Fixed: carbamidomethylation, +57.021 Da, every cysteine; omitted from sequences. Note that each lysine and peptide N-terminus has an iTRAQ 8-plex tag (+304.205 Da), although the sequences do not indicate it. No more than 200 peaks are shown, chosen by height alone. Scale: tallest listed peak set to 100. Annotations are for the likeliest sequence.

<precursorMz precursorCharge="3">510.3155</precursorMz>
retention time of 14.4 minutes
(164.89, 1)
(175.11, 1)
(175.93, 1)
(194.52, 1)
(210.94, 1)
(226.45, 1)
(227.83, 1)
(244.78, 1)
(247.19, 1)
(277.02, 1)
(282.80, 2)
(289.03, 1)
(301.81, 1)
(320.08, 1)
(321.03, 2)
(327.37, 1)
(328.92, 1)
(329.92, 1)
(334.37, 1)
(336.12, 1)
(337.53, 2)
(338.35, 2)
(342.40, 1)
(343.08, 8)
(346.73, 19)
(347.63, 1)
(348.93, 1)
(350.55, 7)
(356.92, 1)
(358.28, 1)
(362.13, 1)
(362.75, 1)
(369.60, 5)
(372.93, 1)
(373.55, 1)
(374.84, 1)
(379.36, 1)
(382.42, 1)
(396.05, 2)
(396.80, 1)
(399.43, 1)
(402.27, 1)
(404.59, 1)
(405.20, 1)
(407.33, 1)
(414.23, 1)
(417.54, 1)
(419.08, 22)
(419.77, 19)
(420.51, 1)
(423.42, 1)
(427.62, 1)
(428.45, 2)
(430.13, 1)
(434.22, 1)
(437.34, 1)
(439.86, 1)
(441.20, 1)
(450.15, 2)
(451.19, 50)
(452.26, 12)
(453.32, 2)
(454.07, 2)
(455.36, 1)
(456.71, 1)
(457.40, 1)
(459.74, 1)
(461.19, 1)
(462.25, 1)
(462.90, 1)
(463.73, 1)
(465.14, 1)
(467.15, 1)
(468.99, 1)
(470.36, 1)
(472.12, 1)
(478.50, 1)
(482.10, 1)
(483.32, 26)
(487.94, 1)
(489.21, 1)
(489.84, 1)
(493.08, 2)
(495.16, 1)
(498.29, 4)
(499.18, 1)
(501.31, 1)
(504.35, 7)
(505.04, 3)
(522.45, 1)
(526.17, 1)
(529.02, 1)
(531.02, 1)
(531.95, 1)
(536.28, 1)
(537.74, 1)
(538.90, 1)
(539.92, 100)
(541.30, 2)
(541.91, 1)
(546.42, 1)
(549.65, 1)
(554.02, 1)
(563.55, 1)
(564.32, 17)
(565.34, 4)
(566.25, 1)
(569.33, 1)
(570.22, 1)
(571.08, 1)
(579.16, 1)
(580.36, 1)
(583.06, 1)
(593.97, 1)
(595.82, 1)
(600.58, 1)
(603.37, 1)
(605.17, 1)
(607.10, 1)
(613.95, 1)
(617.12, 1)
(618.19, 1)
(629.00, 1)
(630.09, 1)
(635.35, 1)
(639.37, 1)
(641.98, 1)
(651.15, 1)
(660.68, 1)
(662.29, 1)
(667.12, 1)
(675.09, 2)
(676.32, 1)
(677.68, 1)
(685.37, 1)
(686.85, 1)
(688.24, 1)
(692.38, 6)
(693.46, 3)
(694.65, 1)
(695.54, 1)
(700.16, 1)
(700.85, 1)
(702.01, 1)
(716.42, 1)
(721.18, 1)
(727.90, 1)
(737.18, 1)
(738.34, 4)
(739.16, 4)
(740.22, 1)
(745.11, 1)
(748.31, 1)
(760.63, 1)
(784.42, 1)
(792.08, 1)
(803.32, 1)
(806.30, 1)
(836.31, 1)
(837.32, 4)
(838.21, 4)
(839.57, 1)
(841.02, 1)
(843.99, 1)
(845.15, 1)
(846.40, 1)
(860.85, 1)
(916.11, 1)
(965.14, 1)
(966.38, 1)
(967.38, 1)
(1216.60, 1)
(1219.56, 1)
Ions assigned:
ion	m/z
y3^2+	346.73
b4^2+	369.60
y4^2+	396.05
b5^2+	419.08
y1	451.19
y1 isotope	452.26
b6^2+	483.32
b7^2+	539.92
y2	564.32
y2 isotope	565.34
y3	692.38
y3 isotope	693.46
b4	738.34
b5	837.32
Top hit: QAYAVQLK, probability 98%
Modified residues: only the fixed ones | Formula: C56[13C]14H117N17[15N]2O18 | Monoisotopic mass: 1527.9234 Da | Precursor mass error: +0.8 ppm | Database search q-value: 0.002 | Source protein: Protein TOM71 (TOM71, P38825)

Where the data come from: Sample species: Saccharomyces cerevisiae. The proteins had been digested by trypsin. Frag. method: CID. MS2 resolution: low (0.5 m/z tolerance).